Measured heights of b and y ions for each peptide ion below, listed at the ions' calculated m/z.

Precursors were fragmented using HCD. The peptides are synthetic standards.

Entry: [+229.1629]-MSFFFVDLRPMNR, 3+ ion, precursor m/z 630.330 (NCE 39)
1103.54 [140] b7; 988.52 [20] b6; 889.45 [100] b5; 857.94 [30] b12++; 786.44 [30] y6; 764.89 [30] y12++; 742.38 [170] b4; 721.37 [20] y11++
686.87 [10] b9++; 647.84 [10] y10++; 595.31 [180] b3; 517.26 [280] y4; 448.24 [80] b2; 420.20 [10] y3; 393.72 [999] y6++; 361.21 [70] b1
337.18 [10] y5++; 289.16 [10] y2; 259.13 [20] y4++; 175.12 [120] y1

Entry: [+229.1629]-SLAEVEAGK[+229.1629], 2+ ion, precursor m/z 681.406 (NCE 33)
1045.61 [240] y8; 986.54 [90] b8; 932.53 [500] y7; 929.51 [260] b7; 861.49 [380] y6; 858.48 [529] b6; 732.45 [699] y5; 729.43 [579] b5
633.38 [819] y4; 630.37 [999] b4; 504.33 [849] y3; 501.32 [619] b3; 433.30 [569] y2; 430.29 [689] b2; 376.28 [240] y1; 317.20 [659] b1

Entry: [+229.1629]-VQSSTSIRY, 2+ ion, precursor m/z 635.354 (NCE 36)
941.47 [879] y8; 932.53 [310] b7; 819.44 [999] b6; 813.41 [350] y7; 732.41 [430] b5; 726.38 [140] y6; 639.35 [80] y5; 631.36 [320] b4
544.82 [779] b8++; 544.33 [270] b3; 538.30 [100] y4; 457.30 [390] b2; 451.27 [60] y3; 338.18 [110] y2; 329.24 [609] b1; 182.08 [80] y1

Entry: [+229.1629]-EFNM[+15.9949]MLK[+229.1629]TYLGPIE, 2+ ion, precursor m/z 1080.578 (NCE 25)
1262.76 [40] y9; 1149.67 [70] y8; 1011.48 [50] b6; 1007.05 [819] b13++; 950.51 [40] b12++; 901.98 [500] b11++; 901.48 [40] y13++; 873.47 [999] b10++
816.93 [290] b9++; 792.41 [50] y7; 735.40 [40] b8++; 691.37 [50] y6; 684.87 [80] b7++; 620.32 [40] b3; 528.30 [100] y5; 506.28 [50] b2
415.22 [140] y4; 359.21 [100] b1; 358.20 [130] y3

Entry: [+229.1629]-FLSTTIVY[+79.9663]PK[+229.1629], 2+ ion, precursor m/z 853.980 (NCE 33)
1330.72 [100] y9; 1234.63 [220] b8; 1217.64 [160] y8; 1130.61 [80] y7; 1029.56 [130] y6; 991.60 [360] b7; 928.51 [160] y5; 892.53 [330] b6
815.43 [360] y4; 779.45 [330] b5; 716.36 [340] y3; 678.40 [190] b4; 577.35 [220] b3; 490.32 [380] b2; 473.33 [999] y2; 377.24 [440] b1
376.28 [120] y1

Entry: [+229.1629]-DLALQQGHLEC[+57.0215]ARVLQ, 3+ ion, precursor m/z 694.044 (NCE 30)
1310.66 [60] y11; 1182.60 [170] y10; 1125.58 [120] y9; 988.52 [749] y8; 967.53 [160] b15++; 955.54 [470] b7; 910.99 [80] b14++; 898.52 [210] b6
875.44 [789] y7; 861.45 [70] b13++; 770.46 [330] b5; 747.88 [70] b11++; 746.40 [310] y6; 667.87 [320] b10++; 655.84 [80] y11++; 642.40 [430] b4
603.35 [390] b9++; 591.81 [200] y10++; 586.37 [100] y5; 563.30 [430] y9++; 546.80 [999] b8++; 529.32 [490] b3; 515.33 [60] y4; 458.28 [100] b2
345.20 [80] b1; 260.16 [100] y2; 147.08 [240] y1

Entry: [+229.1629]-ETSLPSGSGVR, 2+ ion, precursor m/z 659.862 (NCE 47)
1045.54 [20] b9; 988.51 [20] b8; 960.51 [160] y10; 901.48 [40] b7; 859.46 [80] y9; 844.46 [30] b6; 772.43 [60] y8; 757.43 [10] b5
660.38 [689] b4; 659.35 [340] y7; 562.29 [60] y6; 547.29 [969] b3; 475.26 [190] y5; 460.26 [420] b2; 418.24 [80] y4; 359.21 [579] b1
274.19 [60] y2; 175.12 [999] y1

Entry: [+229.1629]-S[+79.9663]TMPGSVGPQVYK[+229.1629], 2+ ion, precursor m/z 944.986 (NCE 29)
1513.70 [30] b12; 1492.80 [120] y12; 1391.76 [90] y11; 1350.63 [20] b11; 1260.71 [999] y10; 1251.56 [20] b10; 1163.66 [80] y9; 1106.64 [110] y8
1026.45 [80] b8; 1019.61 [170] y7; 969.43 [60] b7; 920.54 [889] y6; 870.36 [30] b6; 863.52 [350] y5; 783.33 [70] b5; 766.47 [20] y4
726.31 [20] b4; 696.38 [30] y11++; 638.41 [190] y3; 630.86 [240] y10++; 629.26 [669] b3; 539.34 [579] y2; 498.22 [70] b2; 397.17 [290] b1
376.28 [549] y1

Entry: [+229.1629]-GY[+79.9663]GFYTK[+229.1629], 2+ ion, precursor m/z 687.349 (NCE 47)
897.37 [110] b5; 844.48 [130] y5; 787.46 [70] y4; 734.31 [430] b4; 640.39 [310] y3; 587.24 [529] b3; 530.22 [410] b2; 477.32 [619] y2
376.28 [999] y1; 287.19 [989] b1

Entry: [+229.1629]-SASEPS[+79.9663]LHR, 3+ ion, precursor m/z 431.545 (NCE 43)
604.31 [180] b4; 475.27 [799] b3; 425.26 [90] y3; 388.24 [979] b2; 317.20 [789] b1; 312.18 [340] y2; 175.12 [999] y1; 156.59 [60] y2++

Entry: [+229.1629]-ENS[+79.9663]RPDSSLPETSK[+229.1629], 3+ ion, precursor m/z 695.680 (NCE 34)
1289.68 [80] y10; 1077.60 [230] y8; 990.57 [50] y7; 903.53 [70] y6; 790.45 [999] y5; 723.39 [100] y11++; 693.40 [250] y4; 645.34 [30] y10++
564.36 [500] y3; 504.72 [70] b6++; 473.26 [60] b2; 463.31 [260] y2; 398.68 [40] b4++; 395.73 [240] y5++; 376.28 [300] y1; 359.21 [130] b1

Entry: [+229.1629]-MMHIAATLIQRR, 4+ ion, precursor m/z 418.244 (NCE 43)
629.31 [170] b3; 572.36 [20] y4; 521.33 [20] y9++; 493.26 [120] b7++; 492.25 [639] b2; 464.79 [70] y8++; 459.28 [20] y3; 429.27 [40] y7++
407.22 [40] b5++; 393.75 [30] y6++; 371.70 [20] b4++; 361.21 [999] b1; 343.23 [10] y5++; 331.22 [20] y2; 315.16 [90] b3++; 286.68 [20] y4++
175.12 [350] y1